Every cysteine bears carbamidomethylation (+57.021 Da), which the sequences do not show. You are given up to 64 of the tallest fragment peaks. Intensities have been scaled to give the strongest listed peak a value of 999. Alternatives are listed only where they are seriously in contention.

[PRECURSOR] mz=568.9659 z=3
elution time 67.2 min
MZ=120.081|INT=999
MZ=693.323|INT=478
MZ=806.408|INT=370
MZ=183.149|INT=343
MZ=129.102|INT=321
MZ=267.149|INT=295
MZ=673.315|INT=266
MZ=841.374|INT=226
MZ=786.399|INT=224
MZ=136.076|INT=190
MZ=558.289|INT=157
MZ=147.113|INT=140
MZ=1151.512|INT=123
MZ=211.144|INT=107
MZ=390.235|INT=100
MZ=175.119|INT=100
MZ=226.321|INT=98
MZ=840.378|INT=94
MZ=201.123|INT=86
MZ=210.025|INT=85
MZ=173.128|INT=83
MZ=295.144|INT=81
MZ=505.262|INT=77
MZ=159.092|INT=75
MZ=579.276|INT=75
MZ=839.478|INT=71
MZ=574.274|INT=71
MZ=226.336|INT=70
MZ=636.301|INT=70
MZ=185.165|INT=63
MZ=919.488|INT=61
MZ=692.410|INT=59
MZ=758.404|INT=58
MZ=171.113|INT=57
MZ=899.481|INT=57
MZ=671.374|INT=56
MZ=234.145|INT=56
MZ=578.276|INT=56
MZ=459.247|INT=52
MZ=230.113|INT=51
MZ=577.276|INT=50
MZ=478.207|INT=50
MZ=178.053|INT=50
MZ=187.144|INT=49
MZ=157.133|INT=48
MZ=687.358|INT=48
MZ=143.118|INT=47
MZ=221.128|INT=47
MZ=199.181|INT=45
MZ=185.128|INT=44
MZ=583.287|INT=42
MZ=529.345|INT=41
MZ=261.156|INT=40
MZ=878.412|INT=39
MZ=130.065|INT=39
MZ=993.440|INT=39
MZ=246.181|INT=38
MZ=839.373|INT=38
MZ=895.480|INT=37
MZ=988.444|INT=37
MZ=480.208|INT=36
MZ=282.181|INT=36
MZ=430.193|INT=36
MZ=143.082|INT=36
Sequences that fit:
  DIKSDNILLGMDGSVK	0.98
Monoisotopic mass: 1703.8764 Da
Bonds covered: 9 of 15
Neutral mass: 1703.876 Da
Peak annotations: 129.102 y1-H2O, 147.113 y1, 201.123 a2, 246.181 y2, 390.235 y4, 430.193 int SDNI, 505.262 y5, 636.301 y6, 673.315 b6, 693.323 y7, 758.404 a7, 786.399 b7, 806.408 y8, 899.481 b8, 919.488 y9

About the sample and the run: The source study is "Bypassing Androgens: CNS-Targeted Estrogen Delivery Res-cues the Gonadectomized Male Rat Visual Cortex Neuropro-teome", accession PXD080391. The sample originates from Rattus norvegicus. Conditions of this sample: strain: Brown Norway; material: visual cortex. Proteolysis was carried out with trypsin. What were the spectra measured on? Orbitrap Exploris 480.